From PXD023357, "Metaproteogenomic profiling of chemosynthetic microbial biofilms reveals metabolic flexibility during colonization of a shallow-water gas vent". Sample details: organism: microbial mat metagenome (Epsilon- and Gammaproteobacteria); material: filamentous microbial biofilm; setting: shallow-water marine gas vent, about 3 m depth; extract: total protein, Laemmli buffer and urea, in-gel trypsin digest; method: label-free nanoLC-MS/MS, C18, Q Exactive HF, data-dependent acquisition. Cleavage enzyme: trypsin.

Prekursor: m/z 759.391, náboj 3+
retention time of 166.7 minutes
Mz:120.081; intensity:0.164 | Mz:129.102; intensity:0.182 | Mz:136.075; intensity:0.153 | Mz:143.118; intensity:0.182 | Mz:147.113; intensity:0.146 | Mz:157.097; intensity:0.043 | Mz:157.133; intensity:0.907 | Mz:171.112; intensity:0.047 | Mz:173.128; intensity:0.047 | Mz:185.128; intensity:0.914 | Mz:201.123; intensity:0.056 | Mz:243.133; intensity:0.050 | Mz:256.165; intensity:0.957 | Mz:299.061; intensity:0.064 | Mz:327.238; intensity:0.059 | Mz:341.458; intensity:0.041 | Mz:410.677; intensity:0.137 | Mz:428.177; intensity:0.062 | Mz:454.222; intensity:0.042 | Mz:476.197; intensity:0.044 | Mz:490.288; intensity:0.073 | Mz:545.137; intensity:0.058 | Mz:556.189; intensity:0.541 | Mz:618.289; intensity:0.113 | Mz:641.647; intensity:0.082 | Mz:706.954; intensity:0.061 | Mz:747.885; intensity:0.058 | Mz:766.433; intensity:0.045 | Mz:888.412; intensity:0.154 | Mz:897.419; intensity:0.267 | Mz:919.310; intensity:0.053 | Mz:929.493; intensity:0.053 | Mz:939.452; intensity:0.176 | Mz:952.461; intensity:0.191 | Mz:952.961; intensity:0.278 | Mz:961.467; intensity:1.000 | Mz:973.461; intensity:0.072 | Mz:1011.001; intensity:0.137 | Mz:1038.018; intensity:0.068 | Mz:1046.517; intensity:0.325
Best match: AIAVPSQDMILGLYYLTLEK and a calcium ion in place of two protons (+37.947 Da), position not fixed by the fragments, low, 40%
Matched peaks: 129.102 (y1-H2O); 136.075 (Imm-Y); 143.118 (internal AV-CO); 147.113 (y1); 157.133 (a2); 171.112 (internal AV); 185.128 (b2); 243.133 (internal LE); 256.165 (b3); 490.288 (y4); 766.433 (y6); 929.493 (y7); 952.461 (y16-H2O++); 952.961 (y16-NH3++); 961.467 (y16++); 1011.001 (y17++); 1046.517 (y18++)